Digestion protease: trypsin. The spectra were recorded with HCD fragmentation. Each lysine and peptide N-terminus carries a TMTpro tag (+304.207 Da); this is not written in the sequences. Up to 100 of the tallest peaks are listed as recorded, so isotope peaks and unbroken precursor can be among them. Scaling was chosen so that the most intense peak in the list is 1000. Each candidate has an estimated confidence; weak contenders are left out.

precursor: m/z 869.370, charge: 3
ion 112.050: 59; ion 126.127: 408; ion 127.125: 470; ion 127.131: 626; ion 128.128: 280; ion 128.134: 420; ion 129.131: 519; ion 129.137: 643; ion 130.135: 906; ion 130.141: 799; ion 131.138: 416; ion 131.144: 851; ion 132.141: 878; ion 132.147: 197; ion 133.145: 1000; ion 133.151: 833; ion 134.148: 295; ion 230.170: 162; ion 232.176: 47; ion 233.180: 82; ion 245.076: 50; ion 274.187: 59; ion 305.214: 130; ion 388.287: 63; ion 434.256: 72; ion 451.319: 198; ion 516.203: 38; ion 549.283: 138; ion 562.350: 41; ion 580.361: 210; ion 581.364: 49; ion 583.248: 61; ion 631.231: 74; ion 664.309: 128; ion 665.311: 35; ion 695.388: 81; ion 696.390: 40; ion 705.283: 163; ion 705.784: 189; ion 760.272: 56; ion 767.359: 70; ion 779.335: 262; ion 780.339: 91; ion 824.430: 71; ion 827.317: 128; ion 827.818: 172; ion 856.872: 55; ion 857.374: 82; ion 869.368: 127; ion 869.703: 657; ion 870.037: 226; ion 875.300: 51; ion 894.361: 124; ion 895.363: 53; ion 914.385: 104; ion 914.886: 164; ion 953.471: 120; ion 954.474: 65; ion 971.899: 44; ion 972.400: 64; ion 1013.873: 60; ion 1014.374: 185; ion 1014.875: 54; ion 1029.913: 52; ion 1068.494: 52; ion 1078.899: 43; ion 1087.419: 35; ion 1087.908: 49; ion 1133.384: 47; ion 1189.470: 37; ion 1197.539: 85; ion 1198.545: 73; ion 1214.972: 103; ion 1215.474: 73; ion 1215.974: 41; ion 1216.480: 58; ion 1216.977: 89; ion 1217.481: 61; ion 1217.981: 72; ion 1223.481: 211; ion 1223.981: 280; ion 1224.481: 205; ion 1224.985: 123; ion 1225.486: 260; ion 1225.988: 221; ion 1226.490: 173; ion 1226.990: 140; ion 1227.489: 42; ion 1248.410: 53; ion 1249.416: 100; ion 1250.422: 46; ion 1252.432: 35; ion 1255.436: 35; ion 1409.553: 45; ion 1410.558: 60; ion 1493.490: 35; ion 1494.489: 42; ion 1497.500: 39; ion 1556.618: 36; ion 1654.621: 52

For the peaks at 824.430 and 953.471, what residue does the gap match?
Subtraction gives 129.041, which matches the residue mass of glutamate (E) (129.043).

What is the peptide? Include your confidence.
EDDDDRDEDEDEEDEK
Confidence: 99%

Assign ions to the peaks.
451.32 y_1 +K, 580.36 y_2 +E, 695.39 y_3 +D, 824.43 y_4 +E, 953.47 y_5 +E, 1068.49 y_6 +D, 1197.54 y_7 +E, 856.87 y_11^2, 914.39 y_12^2 +D, 971.90 y_13^2 +D, 434.26 b_1 +E, 549.28 b_2 +D, 664.31 b_3 +D, 779.34 b_4 +D, 894.36 b_5 +D, 583.25 b_7^2 +RD, 1409.55 b_9 +ED, 705.28 b_9^2, 827.32 b_11^2 +ED, 1013.87 b_14^2 +EED, 562.35 y_2-18, 869.37 p^3, 245.08 int. DE, 516.20 int. DRDE, 305.21 cleaved tag, 126.13 reporter ion, 127.13 reporter ion, 127.13 reporter ion, 128.13 reporter ion, 128.13 reporter ion, 129.13 reporter ion, 129.14 reporter ion, 130.14 reporter ion, 130.14 reporter ion, 131.14 reporter ion, 131.14 reporter ion, 132.14 reporter ion, 132.15 reporter ion, 133.15 reporter ion, 133.15 reporter ion, 134.15 reporter ion, 581.36 y_2 isotope, 665.31 b_3 isotope, 696.39 y_3 isotope, 705.78 b_9^2 isotope, 780.34 b_4 isotope, 827.82 b_11^2 isotope, 857.37 y_11^2 isotope, 895.36 b_5 isotope, 914.89 y_12^2 isotope, 954.47 y_5 isotope, 972.40 y_13^2 isotope, 1198.55 y_7 isotope, 1410.56 b_9 isotope